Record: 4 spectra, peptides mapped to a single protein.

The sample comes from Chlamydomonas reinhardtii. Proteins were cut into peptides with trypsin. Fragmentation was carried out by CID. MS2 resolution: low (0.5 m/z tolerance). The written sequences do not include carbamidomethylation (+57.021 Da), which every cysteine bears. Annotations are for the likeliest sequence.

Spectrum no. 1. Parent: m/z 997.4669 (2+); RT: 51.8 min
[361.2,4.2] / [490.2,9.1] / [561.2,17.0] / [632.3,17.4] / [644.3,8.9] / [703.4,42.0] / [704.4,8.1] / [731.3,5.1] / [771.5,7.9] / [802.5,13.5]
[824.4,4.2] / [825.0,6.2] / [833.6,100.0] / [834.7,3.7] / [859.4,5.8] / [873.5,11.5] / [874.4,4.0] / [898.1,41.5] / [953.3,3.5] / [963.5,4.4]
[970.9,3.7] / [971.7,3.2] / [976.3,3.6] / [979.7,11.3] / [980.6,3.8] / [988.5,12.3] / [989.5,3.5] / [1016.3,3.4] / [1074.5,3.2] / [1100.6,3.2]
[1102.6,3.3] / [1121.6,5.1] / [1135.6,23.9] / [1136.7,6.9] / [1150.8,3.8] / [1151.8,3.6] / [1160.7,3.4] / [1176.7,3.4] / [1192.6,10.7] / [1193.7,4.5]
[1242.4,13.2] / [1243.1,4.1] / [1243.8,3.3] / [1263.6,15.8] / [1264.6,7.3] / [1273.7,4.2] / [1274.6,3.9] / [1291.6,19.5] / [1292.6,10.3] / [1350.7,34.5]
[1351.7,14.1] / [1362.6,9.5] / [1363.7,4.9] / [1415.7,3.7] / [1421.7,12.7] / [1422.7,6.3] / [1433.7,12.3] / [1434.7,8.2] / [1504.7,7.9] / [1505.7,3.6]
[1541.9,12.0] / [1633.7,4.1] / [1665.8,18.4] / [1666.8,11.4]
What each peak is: y3 361.2, y4 490.2, y5 561.2, y6 632.3, b6 644.3, y7 703.4, y7+i 704.4, b7 731.3, y8 802.5, y16-H2O²⁺ 824.4, y16²⁺ 833.6, b8 859.4, y9 873.5, y9+i 874.4, y17²⁺ 898.1, b10 1121.6, y11 1135.6, y11+i 1136.7, b11 1192.6, b11+i 1193.7, y12 1263.6, y12+i 1264.6, b12-H2O 1273.7, b12 1291.6, b12+i 1292.6, y13 1350.7, y13+i 1351.7, b13 1362.6, b13+i 1363.7, b14-H2O 1415.7, y14 1421.7, y14+i 1422.7, b14 1433.7, b14+i 1434.7, b15 1504.7, b15+i 1505.7, b16 1633.7, y16 1665.8, y16+i 1666.8
Sequence: AQEPFASQFDAVAAAEEGR - 99%

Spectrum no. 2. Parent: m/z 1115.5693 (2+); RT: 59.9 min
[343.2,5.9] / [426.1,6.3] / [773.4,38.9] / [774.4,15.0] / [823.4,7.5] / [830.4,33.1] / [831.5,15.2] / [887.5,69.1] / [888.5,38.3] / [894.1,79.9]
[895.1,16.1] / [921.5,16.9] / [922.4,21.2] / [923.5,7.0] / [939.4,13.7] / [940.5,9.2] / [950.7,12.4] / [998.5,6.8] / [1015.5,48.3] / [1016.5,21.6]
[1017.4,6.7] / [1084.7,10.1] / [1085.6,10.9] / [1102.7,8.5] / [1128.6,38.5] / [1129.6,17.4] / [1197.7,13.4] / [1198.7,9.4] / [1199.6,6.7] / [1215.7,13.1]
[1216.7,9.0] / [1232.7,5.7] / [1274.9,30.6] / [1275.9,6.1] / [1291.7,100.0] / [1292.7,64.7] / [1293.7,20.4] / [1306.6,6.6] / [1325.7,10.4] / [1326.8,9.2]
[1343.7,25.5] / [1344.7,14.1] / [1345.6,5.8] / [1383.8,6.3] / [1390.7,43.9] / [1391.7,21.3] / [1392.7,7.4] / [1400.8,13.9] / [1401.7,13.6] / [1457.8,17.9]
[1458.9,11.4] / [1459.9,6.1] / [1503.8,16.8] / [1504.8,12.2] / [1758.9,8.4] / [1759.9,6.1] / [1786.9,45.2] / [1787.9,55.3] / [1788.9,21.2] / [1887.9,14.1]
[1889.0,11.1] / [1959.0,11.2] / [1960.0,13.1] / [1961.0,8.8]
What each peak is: y3 343.2, b4-H2O 426.1, y7 773.4, y7+i 774.4, b7-NH3 823.4, y8 830.4, y8+i 831.5, y9 887.5, y9+i 888.5, y16²⁺ 894.1, b8-H2O 921.5, b8-NH3 922.4, b8-NH3+i 923.5, b8 939.4, b8+i 940.5, y17²⁺ 950.7, y10-NH3 998.5, y10 1015.5, y10+i 1016.5, b9-H2O 1084.7, b9-NH3 1085.6, b9 1102.7, y11 1128.6, y11+i 1129.6, b10-H2O 1197.7, b10 1215.7, b10+i 1216.7, y12 1291.7, y12+i 1292.7, b11-H2O 1325.7, b11-H2O+i 1326.8, b11 1343.7, b11+i 1344.7, b12-NH3 1383.8, y13 1390.7, y13+i 1391.7, b12 1400.8, b12+i 1401.7, b13 1457.8, b13+i 1458.9, y14 1503.8, y14+i 1504.8, b16 1758.9, b16+i 1759.9, y16 1786.9, y16+i 1787.9, b17 1887.9, b17+i 1889.0, b18 1959.0, b18+i 1960.0
Sequence: NESLPWLVYLQGGPGFEAPR - 99%

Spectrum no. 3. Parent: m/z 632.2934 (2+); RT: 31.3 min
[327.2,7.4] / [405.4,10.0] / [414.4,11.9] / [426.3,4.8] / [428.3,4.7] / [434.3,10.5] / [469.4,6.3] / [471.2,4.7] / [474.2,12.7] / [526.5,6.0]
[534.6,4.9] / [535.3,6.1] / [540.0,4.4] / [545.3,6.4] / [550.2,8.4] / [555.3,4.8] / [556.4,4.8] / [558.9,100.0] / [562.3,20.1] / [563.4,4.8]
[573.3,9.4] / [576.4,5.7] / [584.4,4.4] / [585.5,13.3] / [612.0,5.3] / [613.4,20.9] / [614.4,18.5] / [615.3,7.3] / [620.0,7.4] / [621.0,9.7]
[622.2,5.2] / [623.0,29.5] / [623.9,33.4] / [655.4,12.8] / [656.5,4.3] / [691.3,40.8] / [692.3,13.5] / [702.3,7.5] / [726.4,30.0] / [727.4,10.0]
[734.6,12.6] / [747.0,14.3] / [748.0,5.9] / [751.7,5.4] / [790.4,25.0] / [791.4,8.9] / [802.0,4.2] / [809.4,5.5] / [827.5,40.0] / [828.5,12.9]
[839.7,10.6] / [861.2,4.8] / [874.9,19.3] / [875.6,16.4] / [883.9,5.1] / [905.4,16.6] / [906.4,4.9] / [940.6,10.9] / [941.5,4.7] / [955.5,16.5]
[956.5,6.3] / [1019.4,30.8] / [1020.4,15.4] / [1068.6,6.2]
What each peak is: y3 434.3, b4 474.2, b5-H2O 555.3, y9²⁺ 558.9, y4 562.3, y4+i 563.4, b5 573.3, y5 691.3, y5+i 692.3, b6 702.3, y6 790.4, y6+i 791.4, y7 905.4, y7+i 906.4, y8 1019.4, y8+i 1020.4
Sequence: FPNDVEQMQR - 99%

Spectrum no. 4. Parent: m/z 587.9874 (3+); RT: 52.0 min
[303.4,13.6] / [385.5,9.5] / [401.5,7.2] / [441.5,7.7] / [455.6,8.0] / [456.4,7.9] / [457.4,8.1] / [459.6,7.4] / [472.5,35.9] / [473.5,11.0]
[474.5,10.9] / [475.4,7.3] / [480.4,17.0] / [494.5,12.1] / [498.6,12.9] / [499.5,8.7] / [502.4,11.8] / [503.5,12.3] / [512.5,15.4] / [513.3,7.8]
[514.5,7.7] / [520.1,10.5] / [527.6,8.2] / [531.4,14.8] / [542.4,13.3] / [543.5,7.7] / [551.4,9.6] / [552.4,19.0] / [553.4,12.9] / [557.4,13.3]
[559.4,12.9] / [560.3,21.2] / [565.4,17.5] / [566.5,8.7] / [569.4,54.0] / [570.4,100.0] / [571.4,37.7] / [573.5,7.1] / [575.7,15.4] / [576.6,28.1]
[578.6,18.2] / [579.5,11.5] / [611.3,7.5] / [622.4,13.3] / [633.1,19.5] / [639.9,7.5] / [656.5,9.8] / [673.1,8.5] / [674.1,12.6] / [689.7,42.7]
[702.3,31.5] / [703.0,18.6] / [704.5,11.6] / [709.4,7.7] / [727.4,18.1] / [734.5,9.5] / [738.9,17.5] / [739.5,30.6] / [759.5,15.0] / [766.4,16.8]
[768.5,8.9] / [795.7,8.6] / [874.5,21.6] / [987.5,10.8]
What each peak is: y11²⁺ 512.5, b11²⁺ 527.6, b5-H2O 551.4, b5-NH3 552.4, y5 565.4, y5+i 566.5, b5 569.4, y6 622.4, b15²⁺ 656.5, y15²⁺ 704.5, y7 709.4, b7 739.5, y8 766.4, y16²⁺ 768.5
Sequence: LLQTLGLSGLGSGGGFER - 99%

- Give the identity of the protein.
  AB hydrolase-1 domain-containing protein (CHLRE_03g193700v5, A0A2K3DYK2).

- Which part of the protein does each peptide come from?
  NESLPWLVYLQGGPGFEAPR (91-110), FPNDVEQMQR (252-261), LLQTLGLSGLGSGGGFER (286-303), AQEPFASQFDAVAAAEEGR (362-380).

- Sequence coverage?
  Coverage 14% (67/492 residues).